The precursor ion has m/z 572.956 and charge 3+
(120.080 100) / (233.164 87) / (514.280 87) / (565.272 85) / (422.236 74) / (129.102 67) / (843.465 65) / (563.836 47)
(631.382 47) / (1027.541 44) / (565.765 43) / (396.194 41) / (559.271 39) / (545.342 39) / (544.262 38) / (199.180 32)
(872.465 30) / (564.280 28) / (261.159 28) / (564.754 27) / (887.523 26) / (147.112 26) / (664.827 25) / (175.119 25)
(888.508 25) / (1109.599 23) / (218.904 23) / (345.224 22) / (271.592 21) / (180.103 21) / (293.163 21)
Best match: FIQEGDPSPDGKGTIR (0.90)
Formula: C74H117N21O26
Theoretical neutral mass: 1715.8479 Da
Matched intensity: 45%
Backbone bonds with an ion: 6 of 15
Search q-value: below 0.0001
Measured neutral mass: 1715.846 Da
Peak annotations: 120.080 [imm F] | 175.119 [y1] | 233.164 [a2] | 261.159 [b2] | 422.236 [y8^2] | 514.280 [y10^2] | 631.382 [y6] | 664.827 [y13^2] | 843.465 [y8] | 1027.541 [y10]

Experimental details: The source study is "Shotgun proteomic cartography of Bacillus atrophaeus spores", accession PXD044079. In terms of species, the sample is from Bacillus atrophaeus ATCC 9372. Experimental condition: strain: ATCC 9372; material: spores; extract: SDS-PAGE single band, trypsin digest. Digestion protease: trypsin. Instrument = Q Exactive HF.